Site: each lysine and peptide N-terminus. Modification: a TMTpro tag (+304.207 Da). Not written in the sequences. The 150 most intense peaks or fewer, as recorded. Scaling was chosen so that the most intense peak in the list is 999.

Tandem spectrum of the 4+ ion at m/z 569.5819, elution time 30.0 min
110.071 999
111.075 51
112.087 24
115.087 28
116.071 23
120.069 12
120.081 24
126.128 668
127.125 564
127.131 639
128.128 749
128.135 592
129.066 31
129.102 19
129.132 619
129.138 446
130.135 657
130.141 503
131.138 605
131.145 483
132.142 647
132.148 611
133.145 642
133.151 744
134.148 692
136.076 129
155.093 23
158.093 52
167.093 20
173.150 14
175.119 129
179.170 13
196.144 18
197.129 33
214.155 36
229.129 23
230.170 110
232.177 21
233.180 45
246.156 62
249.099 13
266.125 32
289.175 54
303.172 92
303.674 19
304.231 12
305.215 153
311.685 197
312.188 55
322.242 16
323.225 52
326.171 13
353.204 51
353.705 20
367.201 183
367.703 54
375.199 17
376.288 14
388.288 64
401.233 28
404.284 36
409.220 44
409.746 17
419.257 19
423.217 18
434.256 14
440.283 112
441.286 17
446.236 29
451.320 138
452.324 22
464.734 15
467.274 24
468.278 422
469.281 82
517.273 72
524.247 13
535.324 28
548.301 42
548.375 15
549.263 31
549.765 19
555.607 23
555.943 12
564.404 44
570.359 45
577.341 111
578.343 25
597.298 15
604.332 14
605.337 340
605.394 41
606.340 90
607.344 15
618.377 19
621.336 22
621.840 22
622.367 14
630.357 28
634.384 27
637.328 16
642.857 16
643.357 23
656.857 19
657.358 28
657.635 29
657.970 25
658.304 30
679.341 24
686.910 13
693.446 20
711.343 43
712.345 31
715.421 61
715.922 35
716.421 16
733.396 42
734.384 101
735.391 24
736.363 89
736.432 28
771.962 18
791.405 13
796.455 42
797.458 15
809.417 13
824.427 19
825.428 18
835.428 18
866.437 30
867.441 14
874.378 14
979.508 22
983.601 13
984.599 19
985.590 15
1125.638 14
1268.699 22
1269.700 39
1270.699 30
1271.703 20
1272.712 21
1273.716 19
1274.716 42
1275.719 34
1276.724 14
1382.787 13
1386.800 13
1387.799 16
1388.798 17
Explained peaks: 451.320 -> y1 | 564.404 -> y2 | 693.446 -> y3 | 796.455 -> y4 | 686.910 -> y7++ | 715.421 -> y8++ | 771.962 -> y9++ | 468.278 -> b1 | 605.337 -> b2 | 303.172 -> b2++ | 733.396 -> b3 | 367.201 -> b3++ | 634.384 -> y6-H2O++ | 440.283 -> a1 | 577.341 -> a2 | 266.125 -> int HQ | 110.071 -> Imm-H | 136.076 -> Imm-Y | 305.215 -> cleaved tag | 126.128 -> reporter ion | 127.125 -> reporter ion | 127.131 -> reporter ion | 128.128 -> reporter ion | 128.135 -> reporter ion | 129.132 -> reporter ion | 129.138 -> reporter ion | 130.135 -> reporter ion | 130.141 -> reporter ion | 131.138 -> reporter ion | 131.145 -> reporter ion | 132.142 -> reporter ion | 132.148 -> reporter ion | 133.145 -> reporter ion | 133.151 -> reporter ion | 134.148 -> reporter ion | 111.075 -> Imm-H 13C | 303.674 -> b2++ 13C | 367.703 -> b3++ 13C | 441.286 -> a1 13C | 452.324 -> y1 13C | 469.281 -> b1 13C | 578.343 -> a2 13C | 606.340 -> b2 13C | 607.344 -> b2 13C2 | 715.922 -> y8++ 13C | 716.421 -> y8++ 13C2 | 797.458 -> y4 13C
Call: YHQIGSGKCEIK [0.99]
Mods: only the fixed ones
Calculated mass: 2274.2976 Da
Error: +0.4 ppm
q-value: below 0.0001
Protein: Heterogeneous nuclear ribonucleoprotein D-like (HNRNPDL, O14979)
Position in protein: 295-306
Order not fixed by the main ion series: S6-K8

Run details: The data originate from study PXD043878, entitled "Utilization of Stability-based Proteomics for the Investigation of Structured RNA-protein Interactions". Species: Homo sapiens. Conditions of this sample: strain: LNCaP; material: nuclear lysate. The protein sample was treated with trypsin for digestion. The instrument in this experiment was Orbitrap Exploris 480; ions were fragmented by HCD.